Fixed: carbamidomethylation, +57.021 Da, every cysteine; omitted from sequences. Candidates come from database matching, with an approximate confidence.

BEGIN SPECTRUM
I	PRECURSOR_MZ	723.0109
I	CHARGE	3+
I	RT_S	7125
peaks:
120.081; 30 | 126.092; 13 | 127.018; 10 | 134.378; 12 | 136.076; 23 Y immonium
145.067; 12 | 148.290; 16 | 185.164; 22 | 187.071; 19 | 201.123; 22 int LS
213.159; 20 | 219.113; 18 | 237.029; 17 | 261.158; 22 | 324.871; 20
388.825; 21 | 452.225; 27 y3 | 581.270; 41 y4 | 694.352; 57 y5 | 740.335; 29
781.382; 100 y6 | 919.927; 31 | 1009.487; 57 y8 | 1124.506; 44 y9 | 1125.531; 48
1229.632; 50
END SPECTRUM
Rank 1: NATDNATELIDDLSLEYNR (confidence 90%)
Modified residues: none | Chemical formula: C90H143N25O37 | Precursor mass error: +1.5 ppm | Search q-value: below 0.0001 | Protein: ATP synthase gamma chain (atpG, Q99SF4) | Location: 249-267 | Measured neutral mass: 2166.011 Da | Residues the ladder does not order: N1-I10, D12-L13, Y17-R19

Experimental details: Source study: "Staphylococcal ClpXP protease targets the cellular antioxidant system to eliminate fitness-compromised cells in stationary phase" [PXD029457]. Sample source (organism): Staphylococcus aureus. The proteins underwent trypsin digestion. The instrument was Orbitrap Fusion Lumos.